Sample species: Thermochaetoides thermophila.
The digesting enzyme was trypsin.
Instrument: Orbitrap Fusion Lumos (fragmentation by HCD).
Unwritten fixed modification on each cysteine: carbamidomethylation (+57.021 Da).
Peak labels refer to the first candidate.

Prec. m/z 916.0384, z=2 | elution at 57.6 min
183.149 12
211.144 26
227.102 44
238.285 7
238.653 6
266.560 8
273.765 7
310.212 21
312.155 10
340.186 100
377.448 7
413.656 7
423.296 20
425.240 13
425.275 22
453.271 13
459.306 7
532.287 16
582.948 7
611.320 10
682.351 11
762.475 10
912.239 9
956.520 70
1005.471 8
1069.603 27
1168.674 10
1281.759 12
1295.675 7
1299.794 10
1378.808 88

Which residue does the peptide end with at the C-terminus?
Lysine [K].

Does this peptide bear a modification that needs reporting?
No reportable modification.

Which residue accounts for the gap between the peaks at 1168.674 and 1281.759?
The peaks are 113.085 apart, matching leucine or isoleucine (L/I) with residue mass 113.084.

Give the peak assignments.
ion	m/z
y4+	532.29
y8+	956.52
y9+	1069.60
y10+	1168.67
y11+	1281.76
y12+	1378.81
b2+	211.14
b3+	340.19
b4+	453.27
b7+	762.48
b12+	1299.79
a2+	183.15
a4+	425.28
internal-PE	227.10
internal-PLV	310.21
internal-PDV	312.16
internal-LPLV	423.30
internal-VIPD	425.24
internal-PDVIW	611.32
internal-PDVIWA	682.35

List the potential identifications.
IPELPLVIPDVIWAQK
Posterior probability: 99%
Could also be: -

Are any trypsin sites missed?
None were missed.

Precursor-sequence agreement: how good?
Against the calculated m/z of 916.0400, the error is -1.8 ppm.

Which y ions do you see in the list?
y4, y8, y9, y10, y11 and y12.

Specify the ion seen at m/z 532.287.
m/z 532.287 is y4+: the last 4 residues (WAQK), charge 1+.